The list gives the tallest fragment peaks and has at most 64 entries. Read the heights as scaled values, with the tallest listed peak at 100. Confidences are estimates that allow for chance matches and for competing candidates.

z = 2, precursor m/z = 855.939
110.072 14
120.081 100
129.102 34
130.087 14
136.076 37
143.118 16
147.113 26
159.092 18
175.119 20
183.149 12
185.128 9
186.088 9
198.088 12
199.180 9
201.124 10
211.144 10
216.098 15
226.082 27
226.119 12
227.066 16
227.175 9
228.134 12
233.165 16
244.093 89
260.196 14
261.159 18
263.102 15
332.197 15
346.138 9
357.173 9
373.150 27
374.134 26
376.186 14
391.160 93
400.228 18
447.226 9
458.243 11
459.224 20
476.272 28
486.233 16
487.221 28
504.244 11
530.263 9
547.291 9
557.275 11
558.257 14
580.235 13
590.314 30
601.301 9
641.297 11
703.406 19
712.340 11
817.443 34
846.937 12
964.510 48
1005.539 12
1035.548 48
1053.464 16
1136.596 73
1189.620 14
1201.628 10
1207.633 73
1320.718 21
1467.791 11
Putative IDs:
  QDFLATAFNLNSEIK (99%)
Modified residues: none
Molecular formula: C77H119N19O25
Monoisotopic mass: 1709.8625 Da
Cleavages seen: 12 of 14
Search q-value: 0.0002
Taxon: Tenebrio molitor
Assigned peaks:
m/z 147.113: y(1) +K
m/z 260.196: y(2) +I
m/z 476.272: y(4) +SE
m/z 590.314: y(5) +N
m/z 703.406: y(6) +L
m/z 817.443: y(7) +N
m/z 964.510: y(8) +F
m/z 1035.548: y(9) +A
m/z 1136.596: y(10) +T
m/z 1207.633: y(11) +A
m/z 1320.718: y(12) +L
m/z 1467.791: y(13) +F
m/z 244.093: b(2) +QD
m/z 391.160: b(3) +F
m/z 504.244: b(4) +L
m/z 129.102: y(1)-H2O
m/z 130.087: y(1)-NH3
m/z 1189.620: y(11)-H2O
m/z 226.082: b(2)-H2O
m/z 227.066: b(2)-NH3
m/z 373.150: b(3)-H2O
m/z 374.134: b(3)-NH3
m/z 486.233: b(4)-H2O
m/z 487.221: b(4)-NH3
m/z 557.275: b(5)-H2O
m/z 558.257: b(5)-NH3
m/z 216.098: a(2)
m/z 846.937: parent-H2O(2+)
m/z 185.128: internal-LA
m/z 228.134: internal-NL
m/z 233.165: internal-FL-CO
m/z 261.159: internal-FL
m/z 263.102: internal-DF
m/z 332.197: internal-FLA
m/z 376.186: internal-DFL
m/z 447.226: internal-DFLA
m/z 120.081: imm F

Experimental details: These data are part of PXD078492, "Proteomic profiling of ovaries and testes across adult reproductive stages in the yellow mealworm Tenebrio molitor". The biological source of the sample is Tenebrio molitor. Sample conditions: material: ovary; time: 1 days post-eclosion. The enzyme used for digestion was trypsin. For these measurements the instrument was Q Exactive HF and fragmentation was done by HCD.